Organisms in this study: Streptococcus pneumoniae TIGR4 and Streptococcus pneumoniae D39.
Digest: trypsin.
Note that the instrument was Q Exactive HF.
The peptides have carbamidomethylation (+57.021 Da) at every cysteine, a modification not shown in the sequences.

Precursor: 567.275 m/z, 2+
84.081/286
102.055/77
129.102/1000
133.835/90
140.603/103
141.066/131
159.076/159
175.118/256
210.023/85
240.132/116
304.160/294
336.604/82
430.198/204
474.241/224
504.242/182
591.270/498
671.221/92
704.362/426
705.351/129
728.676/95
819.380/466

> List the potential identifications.
GEKDLSAEER
Conf.: secure
Other contenders: none in contention

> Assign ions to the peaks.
[(175.12, "y1"), (304.16, "y2"), (504.24, "y4"), (591.27, "y5"), (819.38, "y7"), (474.24, "y8++"), (159.08, "a2"), (84.08, "immonium K-NH3"), (102.06, "immonium E")]